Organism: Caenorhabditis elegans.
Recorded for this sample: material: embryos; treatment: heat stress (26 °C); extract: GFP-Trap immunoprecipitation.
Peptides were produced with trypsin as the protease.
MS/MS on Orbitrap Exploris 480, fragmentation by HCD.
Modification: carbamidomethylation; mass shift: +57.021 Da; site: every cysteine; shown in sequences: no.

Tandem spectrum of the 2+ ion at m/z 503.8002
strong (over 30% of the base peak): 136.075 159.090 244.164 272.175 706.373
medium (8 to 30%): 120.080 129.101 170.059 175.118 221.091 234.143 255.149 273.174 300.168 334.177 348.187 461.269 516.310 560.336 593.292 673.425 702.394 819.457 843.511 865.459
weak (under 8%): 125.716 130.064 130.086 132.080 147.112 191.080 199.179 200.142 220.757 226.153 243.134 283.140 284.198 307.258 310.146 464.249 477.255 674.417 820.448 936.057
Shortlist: {"YGLLVLNSK": "99%"}
Modified residues: none | Chemical formula: C47H79N11O13 | Calculated mass: 1005.5859 Da | Precursor error: -0.0 ppm | Backbone bonds with an ion: 7 of 8 | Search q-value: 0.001 | Source protein: Cytidyltransferase-like domain-containing protein (CELE_Y65B4A.8, Q9BL56) | Observed mass: 1005.586 Da
Assignments: 147.112 is y_1 | 234.143 is y_2 | 348.187 is y_3 | 461.269 is y_4 | 560.336 is y_5 | 673.425 is y_6 | 221.091 is b_2 | 334.177 is b_3 | 129.101 is y_1-H2O | 130.086 is y_1-NH3 | 284.198 is GLL internal | 136.075 is immonium Y